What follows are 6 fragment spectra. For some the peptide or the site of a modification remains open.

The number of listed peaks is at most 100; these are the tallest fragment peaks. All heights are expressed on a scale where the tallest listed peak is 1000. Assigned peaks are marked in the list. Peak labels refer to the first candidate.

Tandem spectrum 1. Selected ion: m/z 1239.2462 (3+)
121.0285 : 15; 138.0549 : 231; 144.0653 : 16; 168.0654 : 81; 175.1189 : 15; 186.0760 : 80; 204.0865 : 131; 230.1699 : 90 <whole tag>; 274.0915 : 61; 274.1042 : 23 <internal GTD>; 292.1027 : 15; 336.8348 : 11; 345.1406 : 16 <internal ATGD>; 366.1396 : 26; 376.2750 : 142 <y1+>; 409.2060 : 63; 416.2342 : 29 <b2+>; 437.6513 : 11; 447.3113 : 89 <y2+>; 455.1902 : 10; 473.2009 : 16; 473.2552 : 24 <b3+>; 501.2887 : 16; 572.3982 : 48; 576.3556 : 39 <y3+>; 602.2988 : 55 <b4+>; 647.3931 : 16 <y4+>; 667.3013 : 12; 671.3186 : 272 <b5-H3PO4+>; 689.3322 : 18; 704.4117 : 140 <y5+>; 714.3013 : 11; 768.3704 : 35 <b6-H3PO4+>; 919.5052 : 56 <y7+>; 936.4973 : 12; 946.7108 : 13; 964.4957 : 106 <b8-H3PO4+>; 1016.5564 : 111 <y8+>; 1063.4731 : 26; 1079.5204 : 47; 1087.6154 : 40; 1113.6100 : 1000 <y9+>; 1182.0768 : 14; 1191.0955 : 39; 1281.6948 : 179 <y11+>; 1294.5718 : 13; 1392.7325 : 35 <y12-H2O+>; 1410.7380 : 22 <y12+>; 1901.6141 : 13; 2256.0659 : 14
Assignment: [+229.1629]-GEGES[+79.9663]PPVNGTDEAAGATGDAIEPAPPSQGAEAK[+229.1629] (about even) or [+229.1629]-GEGESPPVNGT[+79.9663]DEAAGATGDAIEPAPPSQGAEAK[+229.1629] (less likely) or [+229.1629]-GEGESPPVNGTDEAAGAT[+79.9663]GDAIEPAPPSQGAEAK[+229.1629] (less likely)
The fragments leave the site open.
Source protein: MARCKS-related protein (MARCKSL1, P49006)
Taxon: Homo sapiens

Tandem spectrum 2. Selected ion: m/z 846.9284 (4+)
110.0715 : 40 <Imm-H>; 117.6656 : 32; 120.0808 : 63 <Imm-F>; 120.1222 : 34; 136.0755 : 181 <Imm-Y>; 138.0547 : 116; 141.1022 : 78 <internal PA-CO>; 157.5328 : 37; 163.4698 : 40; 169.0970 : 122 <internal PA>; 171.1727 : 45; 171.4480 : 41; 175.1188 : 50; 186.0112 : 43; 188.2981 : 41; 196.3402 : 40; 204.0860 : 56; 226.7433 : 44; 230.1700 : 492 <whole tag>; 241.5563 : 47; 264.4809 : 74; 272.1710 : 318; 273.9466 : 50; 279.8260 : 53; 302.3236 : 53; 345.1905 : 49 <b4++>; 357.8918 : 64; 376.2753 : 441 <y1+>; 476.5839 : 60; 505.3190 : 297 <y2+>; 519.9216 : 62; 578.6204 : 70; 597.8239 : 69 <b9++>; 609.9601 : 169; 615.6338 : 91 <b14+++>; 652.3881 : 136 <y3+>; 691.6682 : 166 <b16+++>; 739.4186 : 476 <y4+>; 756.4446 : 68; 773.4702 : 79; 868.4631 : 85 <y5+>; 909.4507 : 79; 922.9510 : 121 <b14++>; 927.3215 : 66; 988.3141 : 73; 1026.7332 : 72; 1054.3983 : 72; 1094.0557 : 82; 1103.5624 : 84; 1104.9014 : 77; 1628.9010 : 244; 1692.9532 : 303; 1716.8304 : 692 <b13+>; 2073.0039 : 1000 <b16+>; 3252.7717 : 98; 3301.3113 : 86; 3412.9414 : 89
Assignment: [+229.1629]-STDRLPSAHTC[+57.0215]FNQLDLPAYESFEK[+229.1629] (highly likely)
Source protein: E3 ubiquitin-protein ligase HUWE1 (HUWE1, Q7Z6Z7)
Taxon: Homo sapiens
Order not fixed by the main ion series: S1-R4, L5-H9, T10-N13, L15-D16, L17-Y20

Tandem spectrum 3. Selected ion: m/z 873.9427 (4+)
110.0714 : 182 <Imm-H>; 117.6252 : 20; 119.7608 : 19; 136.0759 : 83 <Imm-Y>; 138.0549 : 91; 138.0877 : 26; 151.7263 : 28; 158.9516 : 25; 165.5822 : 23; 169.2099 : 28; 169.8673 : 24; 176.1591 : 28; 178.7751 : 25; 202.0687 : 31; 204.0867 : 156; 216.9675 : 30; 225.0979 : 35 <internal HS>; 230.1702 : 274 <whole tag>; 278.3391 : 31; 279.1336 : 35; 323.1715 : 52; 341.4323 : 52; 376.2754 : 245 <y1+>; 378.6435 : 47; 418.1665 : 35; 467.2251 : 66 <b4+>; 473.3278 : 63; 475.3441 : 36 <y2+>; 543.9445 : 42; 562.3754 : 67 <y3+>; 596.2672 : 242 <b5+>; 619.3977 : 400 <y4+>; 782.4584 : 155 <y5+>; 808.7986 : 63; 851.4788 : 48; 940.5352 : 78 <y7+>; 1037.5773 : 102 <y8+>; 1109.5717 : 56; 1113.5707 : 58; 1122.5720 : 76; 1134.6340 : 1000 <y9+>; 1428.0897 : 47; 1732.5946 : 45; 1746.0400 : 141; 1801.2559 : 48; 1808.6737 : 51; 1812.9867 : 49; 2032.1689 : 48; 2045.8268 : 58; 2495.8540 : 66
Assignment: [+42.0106]-STVHEILC[+57.0215]K[+229.1629]LS[+79.9663]LEGDHSTPPSAYGSVK[+229.1629] (about even) or [+42.0106]-STVHEILC[+57.0215]K[+229.1629]LSLEGDHST[+79.9663]PPSAYGSVK[+229.1629] (less likely) or [+42.0106]-STVHEILC[+57.0215]K[+229.1629]LSLEGDHS[+79.9663]TPPSAYGSVK[+229.1629] (less likely)
The fragments leave the site open.

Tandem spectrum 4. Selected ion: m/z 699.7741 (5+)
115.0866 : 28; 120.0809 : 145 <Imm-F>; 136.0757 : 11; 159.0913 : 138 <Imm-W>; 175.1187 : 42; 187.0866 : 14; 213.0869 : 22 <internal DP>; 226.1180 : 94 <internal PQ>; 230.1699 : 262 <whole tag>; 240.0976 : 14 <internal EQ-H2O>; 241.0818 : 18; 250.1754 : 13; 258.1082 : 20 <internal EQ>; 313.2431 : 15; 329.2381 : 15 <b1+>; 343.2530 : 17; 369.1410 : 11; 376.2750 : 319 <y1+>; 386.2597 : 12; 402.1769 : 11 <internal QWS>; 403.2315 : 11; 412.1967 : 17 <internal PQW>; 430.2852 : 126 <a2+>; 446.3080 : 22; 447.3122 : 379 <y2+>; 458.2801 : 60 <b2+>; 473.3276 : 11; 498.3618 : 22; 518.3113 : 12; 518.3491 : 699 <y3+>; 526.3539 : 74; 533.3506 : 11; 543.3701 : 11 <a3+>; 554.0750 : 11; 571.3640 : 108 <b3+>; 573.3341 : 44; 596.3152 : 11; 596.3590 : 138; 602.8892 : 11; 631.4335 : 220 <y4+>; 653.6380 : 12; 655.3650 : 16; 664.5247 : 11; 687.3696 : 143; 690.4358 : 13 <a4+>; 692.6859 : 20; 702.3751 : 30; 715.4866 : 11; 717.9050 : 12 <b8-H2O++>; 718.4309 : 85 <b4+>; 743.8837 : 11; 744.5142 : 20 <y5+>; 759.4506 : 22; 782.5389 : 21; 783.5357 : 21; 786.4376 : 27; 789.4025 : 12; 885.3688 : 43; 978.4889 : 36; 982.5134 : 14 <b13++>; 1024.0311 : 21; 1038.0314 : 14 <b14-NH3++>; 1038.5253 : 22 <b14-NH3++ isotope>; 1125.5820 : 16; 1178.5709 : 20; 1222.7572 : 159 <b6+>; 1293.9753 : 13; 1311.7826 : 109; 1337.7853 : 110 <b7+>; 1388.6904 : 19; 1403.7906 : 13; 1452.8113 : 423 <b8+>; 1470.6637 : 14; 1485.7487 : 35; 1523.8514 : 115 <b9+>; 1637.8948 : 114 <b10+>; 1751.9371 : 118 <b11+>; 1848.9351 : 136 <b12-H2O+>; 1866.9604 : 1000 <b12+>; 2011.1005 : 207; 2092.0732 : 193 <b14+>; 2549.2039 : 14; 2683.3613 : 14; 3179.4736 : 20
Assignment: [+229.1629]-VELFFK[+229.1629]DDANNDPQWSEEQLIAAK[+229.1629] (almost certain)
Source protein: Bifunctional phosphoribosylaminoimidazole carboxylase/phosphoribosylaminoimidazole succinocarboxamide synthetase (PAICS, P22234)
Taxon: Homo sapiens
Order not fixed by the main ion series: F5-K6, W15-Q19

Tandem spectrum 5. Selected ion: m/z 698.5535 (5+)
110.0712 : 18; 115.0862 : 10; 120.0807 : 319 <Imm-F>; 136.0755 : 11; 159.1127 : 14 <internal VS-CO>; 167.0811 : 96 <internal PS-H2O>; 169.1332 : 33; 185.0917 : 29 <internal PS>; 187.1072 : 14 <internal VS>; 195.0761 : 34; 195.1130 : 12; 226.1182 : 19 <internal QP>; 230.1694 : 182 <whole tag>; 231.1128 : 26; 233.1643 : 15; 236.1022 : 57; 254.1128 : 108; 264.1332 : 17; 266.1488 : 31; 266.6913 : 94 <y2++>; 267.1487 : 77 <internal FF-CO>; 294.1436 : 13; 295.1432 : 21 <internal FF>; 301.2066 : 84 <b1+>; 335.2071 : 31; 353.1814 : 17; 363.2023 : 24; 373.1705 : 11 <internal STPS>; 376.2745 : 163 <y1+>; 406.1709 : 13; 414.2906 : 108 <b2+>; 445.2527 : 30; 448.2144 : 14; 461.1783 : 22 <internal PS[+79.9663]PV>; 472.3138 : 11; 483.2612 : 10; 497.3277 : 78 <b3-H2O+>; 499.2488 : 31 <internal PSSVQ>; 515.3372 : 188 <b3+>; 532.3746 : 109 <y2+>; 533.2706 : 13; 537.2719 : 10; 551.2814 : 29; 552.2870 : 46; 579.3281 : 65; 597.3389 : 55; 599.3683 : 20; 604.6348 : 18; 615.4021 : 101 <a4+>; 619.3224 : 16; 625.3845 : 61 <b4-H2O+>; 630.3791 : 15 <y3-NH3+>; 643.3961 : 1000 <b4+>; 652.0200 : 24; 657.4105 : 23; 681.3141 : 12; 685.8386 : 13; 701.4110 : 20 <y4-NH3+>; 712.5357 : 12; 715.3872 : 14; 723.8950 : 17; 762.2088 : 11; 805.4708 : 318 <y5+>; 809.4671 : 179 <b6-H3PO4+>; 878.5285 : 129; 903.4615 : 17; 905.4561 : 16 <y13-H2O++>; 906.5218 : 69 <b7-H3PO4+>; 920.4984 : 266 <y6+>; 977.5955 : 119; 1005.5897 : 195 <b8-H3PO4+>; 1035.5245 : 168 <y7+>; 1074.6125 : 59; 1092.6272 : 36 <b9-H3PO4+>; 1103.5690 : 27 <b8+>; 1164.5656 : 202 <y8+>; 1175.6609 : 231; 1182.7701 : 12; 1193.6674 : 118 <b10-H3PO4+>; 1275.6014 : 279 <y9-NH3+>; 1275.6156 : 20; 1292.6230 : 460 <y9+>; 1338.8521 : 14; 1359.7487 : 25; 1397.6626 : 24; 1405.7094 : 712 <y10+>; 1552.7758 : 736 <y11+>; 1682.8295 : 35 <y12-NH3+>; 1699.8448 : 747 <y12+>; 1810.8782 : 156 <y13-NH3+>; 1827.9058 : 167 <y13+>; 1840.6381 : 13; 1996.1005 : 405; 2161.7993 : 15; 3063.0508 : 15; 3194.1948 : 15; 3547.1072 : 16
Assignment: [+229.1629]-ALTQPS[+79.9663]PVSTPSSVQFFLQEDDSADRK[+229.1629] (almost certain)
Source protein: Anion exchange protein 2 (SLC4A2, P04920)
Taxon: Homo sapiens
Order not fixed by the main ion series: P5-V8, S9-V14, S23-D25

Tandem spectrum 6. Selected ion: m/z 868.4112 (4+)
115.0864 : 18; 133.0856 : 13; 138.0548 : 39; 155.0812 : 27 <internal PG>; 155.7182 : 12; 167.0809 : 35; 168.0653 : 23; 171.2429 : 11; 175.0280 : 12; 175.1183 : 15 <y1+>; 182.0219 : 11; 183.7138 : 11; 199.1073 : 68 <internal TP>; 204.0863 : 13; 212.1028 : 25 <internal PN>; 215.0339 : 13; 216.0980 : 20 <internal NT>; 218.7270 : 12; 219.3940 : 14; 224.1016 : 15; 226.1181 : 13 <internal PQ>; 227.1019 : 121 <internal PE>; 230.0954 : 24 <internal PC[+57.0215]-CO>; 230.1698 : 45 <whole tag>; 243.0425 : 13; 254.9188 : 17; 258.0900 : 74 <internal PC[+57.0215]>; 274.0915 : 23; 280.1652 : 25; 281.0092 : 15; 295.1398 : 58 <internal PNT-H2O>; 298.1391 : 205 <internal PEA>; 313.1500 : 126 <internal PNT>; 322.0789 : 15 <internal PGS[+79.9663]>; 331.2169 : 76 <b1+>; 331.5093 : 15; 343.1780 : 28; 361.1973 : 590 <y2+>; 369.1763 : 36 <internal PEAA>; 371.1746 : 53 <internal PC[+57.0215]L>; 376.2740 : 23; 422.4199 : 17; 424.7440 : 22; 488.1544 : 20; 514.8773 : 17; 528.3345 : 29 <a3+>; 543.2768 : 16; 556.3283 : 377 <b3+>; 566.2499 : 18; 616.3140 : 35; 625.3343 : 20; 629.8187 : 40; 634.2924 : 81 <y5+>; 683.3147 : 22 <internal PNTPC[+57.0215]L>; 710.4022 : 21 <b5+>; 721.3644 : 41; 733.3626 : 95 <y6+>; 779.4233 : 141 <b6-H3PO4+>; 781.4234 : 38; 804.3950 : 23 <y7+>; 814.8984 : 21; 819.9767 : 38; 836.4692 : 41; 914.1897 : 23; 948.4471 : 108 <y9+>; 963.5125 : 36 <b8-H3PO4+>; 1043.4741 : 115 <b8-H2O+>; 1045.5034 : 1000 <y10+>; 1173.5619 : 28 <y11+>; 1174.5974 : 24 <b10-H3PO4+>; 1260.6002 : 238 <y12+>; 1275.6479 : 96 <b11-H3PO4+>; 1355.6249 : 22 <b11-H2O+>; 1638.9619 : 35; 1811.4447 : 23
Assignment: [+229.1629]-TPQPGS[+79.9663]PSPNTPC[+57.0215]LPEAAVSQPGSAVASDWR (highly likely) or [+229.1629]-TPQPGSPS[+79.9663]PNTPC[+57.0215]LPEAAVSQPGSAVASDWR (less likely)
The fragments leave the site open.
Source protein: Telomere length regulation protein TEL2 homolog (TELO2, Q9Y4R8)
Taxon: Homo sapiens
Order not fixed by the main ion series: P2-Q3, P4-G5, S6-V19, G23-S24, A27-D29

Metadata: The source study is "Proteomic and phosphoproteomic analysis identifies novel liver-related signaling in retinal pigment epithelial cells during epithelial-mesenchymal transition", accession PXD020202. The origin of the sample is Homo sapiens. The study examines early signaling and protein abundance changes during epithelial-mesenchymal transition of human induced pluripotent stem cell-derived retinal pigment epithelium monolayers. EMT was induced by enzymatic dissociation or by co-treatment with TGF-beta and TNF-alpha, and the proteome and phosphoproteome were measured at 1 hour and 12 hours. Ten samples were multiplexed with TMT 10-plex. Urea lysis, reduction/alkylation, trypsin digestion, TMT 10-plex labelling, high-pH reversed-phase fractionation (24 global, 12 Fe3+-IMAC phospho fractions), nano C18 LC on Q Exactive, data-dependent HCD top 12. The digestion used trypsin. The measurements were made on Q Exactive. Multiply charged fragments may be listed at their singly charged m/z, since the data were charge-deconvoluted.